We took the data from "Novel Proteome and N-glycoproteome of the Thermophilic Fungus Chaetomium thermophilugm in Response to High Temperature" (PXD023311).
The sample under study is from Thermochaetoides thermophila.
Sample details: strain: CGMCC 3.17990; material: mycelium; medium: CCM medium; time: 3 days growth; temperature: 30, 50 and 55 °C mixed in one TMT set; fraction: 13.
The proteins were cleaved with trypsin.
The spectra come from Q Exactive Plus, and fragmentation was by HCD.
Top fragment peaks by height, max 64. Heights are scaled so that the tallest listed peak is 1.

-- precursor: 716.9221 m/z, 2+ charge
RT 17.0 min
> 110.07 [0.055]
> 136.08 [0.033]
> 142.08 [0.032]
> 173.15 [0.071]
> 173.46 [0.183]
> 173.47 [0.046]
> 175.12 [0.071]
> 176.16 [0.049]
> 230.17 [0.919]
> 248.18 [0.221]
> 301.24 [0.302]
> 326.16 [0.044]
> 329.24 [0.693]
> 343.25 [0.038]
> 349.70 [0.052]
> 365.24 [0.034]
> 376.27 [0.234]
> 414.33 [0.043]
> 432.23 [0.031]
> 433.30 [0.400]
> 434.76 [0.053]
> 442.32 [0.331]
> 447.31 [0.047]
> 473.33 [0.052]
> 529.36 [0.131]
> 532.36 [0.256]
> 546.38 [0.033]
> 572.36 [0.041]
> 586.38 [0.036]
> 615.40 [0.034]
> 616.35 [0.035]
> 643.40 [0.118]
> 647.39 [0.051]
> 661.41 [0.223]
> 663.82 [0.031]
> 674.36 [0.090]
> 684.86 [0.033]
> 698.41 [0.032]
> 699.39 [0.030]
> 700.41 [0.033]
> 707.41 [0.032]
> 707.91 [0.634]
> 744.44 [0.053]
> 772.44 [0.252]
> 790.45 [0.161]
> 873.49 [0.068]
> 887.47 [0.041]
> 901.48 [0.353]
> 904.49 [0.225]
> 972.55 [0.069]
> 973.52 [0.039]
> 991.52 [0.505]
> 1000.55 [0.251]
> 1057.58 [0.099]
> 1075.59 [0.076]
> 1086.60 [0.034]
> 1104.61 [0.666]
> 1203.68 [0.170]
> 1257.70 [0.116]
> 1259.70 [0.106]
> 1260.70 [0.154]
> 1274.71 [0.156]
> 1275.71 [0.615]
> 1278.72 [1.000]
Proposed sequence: (tmt)-VLSNEEVGK(tmt) - 99%
Formula: C57[13C]8H111N13[15N]2O20 | Calculated monoisotopic mass: 1431.8339 Da | Precursor mass error: -3.0 ppm | Matched intensity: 64% | Bond coverage: 8 of 8 | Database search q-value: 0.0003 | Species: Chaetomium thermophilum | Observed mass: 1431.830 Da | Order not shown by the fragments: none
Peak identities: 230.17 [tag ion]; 301.24 [a1]; 329.24 [b1]; 376.27 [y1]; 414.33 [a2]; 433.30 [y2]; 442.32 [b2]; 529.36 [b3]; 532.36 [y3]; 615.40 [a4]; 643.40 [b4]; 661.41 [y4]; 707.91 [p-H2O 2+]; 744.44 [a5]; 772.44 [b5]; 790.45 [y5]; 873.49 [a6]; 887.47 [y6-NH3]; 901.48 [b6]; 904.49 [y6]; 972.55 [a7]; 973.52 [y7-H2O]; 991.52 [y7]; 1000.55 [b7]; 1057.58 [b8]; 1086.60 [y8-H2O]; 1104.61 [y8]